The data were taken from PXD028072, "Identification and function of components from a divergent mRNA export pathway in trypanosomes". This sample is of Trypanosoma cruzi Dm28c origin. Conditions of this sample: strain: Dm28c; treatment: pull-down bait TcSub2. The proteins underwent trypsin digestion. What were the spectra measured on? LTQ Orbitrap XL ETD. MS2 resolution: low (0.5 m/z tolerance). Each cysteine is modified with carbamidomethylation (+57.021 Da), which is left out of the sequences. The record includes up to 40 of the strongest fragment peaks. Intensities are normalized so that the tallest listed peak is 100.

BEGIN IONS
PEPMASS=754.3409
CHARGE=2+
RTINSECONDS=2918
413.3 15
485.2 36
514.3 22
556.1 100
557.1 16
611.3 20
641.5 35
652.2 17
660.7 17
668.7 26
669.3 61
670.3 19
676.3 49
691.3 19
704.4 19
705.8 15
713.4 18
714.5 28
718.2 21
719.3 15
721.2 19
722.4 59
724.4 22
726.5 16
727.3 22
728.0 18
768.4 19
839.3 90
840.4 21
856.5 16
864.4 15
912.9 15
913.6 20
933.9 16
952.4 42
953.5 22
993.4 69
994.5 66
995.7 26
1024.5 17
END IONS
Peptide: [Gln->pyro-Glu]-QMNQALVEM[Oxidation]ESTK
Conf.: fairly high
Modifications: cyclisation to pyroglutamate on the N-terminus and oxidation on M9
Monoisotopic mass: 1506.6694 Da
Mass error: -1.4 ppm
Bond coverage: 5 of 12
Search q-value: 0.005
Species: Trypanosoma cruzi
Measured neutral mass: 1506.667 Da
Peak assignments:
485.2 b4+
556.1 b5+
557.1 b5+ isotope
611.3 y5+
669.3 b6+
670.3 b6+ isotope
768.4 b7+
839.3 y7+
840.4 y7+ isotope
952.4 y8+
953.5 y8+ isotope